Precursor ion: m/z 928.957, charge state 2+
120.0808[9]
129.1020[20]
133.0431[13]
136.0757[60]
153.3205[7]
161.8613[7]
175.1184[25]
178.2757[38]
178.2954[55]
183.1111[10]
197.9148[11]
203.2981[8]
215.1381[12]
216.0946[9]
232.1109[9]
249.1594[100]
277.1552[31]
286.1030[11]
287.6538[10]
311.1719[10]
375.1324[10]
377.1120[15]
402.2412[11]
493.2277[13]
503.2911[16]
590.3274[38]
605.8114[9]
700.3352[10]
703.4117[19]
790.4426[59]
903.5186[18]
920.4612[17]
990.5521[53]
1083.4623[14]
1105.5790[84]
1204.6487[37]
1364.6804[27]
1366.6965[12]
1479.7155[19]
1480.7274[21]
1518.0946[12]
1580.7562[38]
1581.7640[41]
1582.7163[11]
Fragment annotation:
C(cam) immonium	133.0431
Y immonium	136.0757
y1	175.1184
int. IT	215.1381
a2	249.1594
b2	277.1552
int. DC(+57.02)V	375.1324
int. TDC(+57.02)	377.1120
y3	402.2412
b4	493.2277
y4	503.2911
y5	590.3274
y6	703.4117
y7	790.4426
y8	903.5186
y9	990.5521
y10	1105.5790
y11	1204.6487
y12	1364.6804
y13	1479.7155
y13 isotope	1480.7274
y14	1580.7562
y14 isotope	1581.7640
Candidate: YITDC(+57.02)VDSLSLSTLNR - 99%
Modifications: carbamidomethylation on C5; Formula: C78H129N21O29S; Matched intensity: 72%; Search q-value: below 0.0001; From protein: Zinc finger MYND domain-containing protein 10 (Zmynd10, Q99ML0); Species: Mus musculus; Neutral mass: 1855.899 Da

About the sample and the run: The sample derives from Mus musculus. Recorded for this sample: material: chromatoid body from testis; genotype: control (Smg6 floxed, Ngn3-Cre negative); extract: DDX4 immunoprecipitation (chromatoid body isolation). Protease for the digest: trypsin. Instrument used: LTQ Orbitrap Elite. Fragmentation used: HCD.